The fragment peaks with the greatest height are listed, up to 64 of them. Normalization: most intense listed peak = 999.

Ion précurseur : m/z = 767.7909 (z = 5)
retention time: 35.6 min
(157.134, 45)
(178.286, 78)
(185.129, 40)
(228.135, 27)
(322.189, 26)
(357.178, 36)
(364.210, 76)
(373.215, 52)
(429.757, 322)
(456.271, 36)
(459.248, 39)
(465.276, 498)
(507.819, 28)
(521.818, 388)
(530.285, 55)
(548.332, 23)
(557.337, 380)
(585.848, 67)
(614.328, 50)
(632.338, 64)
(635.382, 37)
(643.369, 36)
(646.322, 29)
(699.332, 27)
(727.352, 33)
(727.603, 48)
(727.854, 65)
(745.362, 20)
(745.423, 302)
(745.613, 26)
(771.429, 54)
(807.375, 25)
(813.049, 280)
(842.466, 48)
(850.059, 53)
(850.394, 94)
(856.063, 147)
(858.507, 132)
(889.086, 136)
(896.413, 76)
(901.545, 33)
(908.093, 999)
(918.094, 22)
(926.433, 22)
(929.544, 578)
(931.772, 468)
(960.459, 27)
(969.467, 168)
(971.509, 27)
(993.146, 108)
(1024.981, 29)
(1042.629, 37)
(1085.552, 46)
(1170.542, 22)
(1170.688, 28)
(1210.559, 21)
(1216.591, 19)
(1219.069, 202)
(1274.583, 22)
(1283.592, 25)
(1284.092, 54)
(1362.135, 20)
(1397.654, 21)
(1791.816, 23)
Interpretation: [+27.9949]-KTSSLSILAIAGVEPYQEKPGEEYMNEAQLAHFR
Confidence: 0.40
Competing matches: KT[+27.9949]SSLSILAIAGVEPYQEKPGEEYMNEAQLAHFR (0.10); K[+27.9949]TSSLSILAIAGVEPYQEKPGEEYMNEAQLAHFR (0.10); KTS[+27.9949]SLSILAIAGVEPYQEKPGEEYMNEAQLAHFR (0.10); anything else (0.30)
Annotation, assuming the first: 157.13: LA-CO internal | 185.13: LA internal | 228.14: AGV internal | 322.19: y2 | 357.18: AGVE internal | 459.25: y3 | 521.82: b10^2 | 530.29: y4 | 557.34: b11^2 | 585.85: b12^2 | 635.38: b13^2 | 643.37: y5 | 646.32: PYQEK internal | 771.43: y6 | 813.05: y20^3 | 842.47: y7 | 856.06: y21^3 | 889.09: y22^3 | 896.41: y15^2 | 908.09: y23^3 | 931.77: y24^3 | 960.46: y16^2 | 969.47: y25^3 | 971.51: y8 | 993.15: y26^3 | 1024.98: y17^2 | 1085.55: y9 | 1170.54: y19^2 | 1170.69: b12 | 1210.56: y20-NH3^2 | 1216.59: y10 | 1219.07: y20^2 | 1274.58: y21-H2O^2 | 1283.59: y21^2 | 1284.09: y21^2 iso1 | 1791.82: y15

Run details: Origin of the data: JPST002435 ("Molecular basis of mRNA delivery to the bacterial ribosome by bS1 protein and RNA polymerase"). Sample: Escherichia coli. Conditions of this sample: fraction: peptide SEC fraction 6. Digested with trypsin. The measurements used Orbitrap Fusion Lumos as the mass spectrometer and HCD for fragmentation.